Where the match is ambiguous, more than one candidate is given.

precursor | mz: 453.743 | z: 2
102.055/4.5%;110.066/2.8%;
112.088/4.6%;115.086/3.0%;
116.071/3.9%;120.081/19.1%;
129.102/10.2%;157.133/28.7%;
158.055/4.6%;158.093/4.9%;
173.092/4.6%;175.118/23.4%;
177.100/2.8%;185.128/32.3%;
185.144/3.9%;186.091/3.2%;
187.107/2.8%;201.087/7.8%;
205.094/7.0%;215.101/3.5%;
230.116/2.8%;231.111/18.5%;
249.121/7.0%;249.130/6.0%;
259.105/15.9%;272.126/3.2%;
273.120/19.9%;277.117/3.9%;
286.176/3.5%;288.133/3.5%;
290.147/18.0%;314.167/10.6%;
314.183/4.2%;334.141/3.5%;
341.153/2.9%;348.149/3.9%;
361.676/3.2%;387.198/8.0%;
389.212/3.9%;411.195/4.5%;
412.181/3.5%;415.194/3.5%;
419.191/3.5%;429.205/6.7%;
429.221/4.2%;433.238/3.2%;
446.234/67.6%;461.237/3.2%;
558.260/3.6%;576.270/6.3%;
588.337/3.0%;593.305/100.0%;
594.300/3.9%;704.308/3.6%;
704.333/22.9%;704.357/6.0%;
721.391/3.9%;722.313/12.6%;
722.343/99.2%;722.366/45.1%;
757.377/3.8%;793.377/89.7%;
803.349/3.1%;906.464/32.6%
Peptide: LAEFRDR
Confidence in the match: favoured, 70%
Next best: none of these, outside chance, 30%
Fragment ions:
* 102.055 = imm. E
* 112.088 = imm. R-NH3
* 120.081 = imm. F
* 157.133 = a2
* 158.093 = y1-NH3
* 173.092 = int AE-CO
* 175.118 = y1
* 185.128 = b2
* 201.087 = int AE
* 249.121 = int EF-CO
* 259.105 = int EF-H2O
* 272.126 = y2-H2O
* 273.120 = y2-NH3
* 277.117 = int EF
* 286.176 = a3
* 290.147 = y2
* 314.167 = b3
* 348.149 = int AEF
* 361.676 = y5 2+
* 429.221 = y3-NH3
* 433.238 = a4
* 446.234 = y3
* 461.237 = b4
* 576.270 = y4-NH3
* 593.305 = y4
* 594.300 = y4 M+1
* 704.357 = y5-H2O
* 722.366 = y5
* 793.377 = y6
* 906.464 = precursor

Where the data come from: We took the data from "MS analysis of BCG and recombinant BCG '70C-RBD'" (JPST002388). Experimental condition: organism: Mycobacterium bovis BCG; medium: Sauton medium; extract: SDS-PAGE gel band, in-gel trypsin digest. Digestion protease: trypsin. These spectra were measured on TripleTOF 5600.